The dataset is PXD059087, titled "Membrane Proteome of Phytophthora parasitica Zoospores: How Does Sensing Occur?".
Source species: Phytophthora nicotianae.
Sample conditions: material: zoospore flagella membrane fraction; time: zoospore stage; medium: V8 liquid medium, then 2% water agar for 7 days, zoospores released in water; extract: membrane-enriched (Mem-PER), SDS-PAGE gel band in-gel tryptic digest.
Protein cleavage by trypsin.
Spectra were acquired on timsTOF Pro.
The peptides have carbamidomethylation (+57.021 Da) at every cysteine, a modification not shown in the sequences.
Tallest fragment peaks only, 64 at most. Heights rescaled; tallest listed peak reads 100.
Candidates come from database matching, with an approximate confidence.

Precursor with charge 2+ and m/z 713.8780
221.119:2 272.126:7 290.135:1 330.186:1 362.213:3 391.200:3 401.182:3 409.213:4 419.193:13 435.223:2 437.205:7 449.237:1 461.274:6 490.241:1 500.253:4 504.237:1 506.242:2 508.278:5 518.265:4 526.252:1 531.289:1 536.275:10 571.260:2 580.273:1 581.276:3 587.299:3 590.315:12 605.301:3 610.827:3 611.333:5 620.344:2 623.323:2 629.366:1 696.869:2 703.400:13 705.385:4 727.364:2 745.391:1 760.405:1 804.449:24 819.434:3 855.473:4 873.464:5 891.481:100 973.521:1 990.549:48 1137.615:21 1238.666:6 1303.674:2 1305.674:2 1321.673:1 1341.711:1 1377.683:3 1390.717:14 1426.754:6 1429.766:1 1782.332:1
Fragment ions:
mz,ion
461.274,y5
590.315,y6 +E
703.400,y7 +I
804.449,y8 +T
891.481,y9 +S
990.549,y10 +V
1137.615,y11 +F
1238.666,y12 +T
290.135,b3 +STT
437.205,b4 +F
536.275,b5 +V
873.464,y9-18
973.521,y10-17
610.827,y12-18^2
272.126,b3-18
419.193,b4-18
518.265,b5-18
605.301,b6-18
819.434,b8-18
508.278,a5
1426.754,parent
435.223,int(TFVS)
449.237,int(TTFV)
Candidate: STTFVSTIEVGSAK (prob. 99%)
Molecular formula: C62H103N15O23
Bond coverage: 8 of 13
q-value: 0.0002
Neutral mass: 1425.741 Da
Specificity: one end was not made by the enzyme
Order not fixed by the main ion series: S1-T2, V10-K14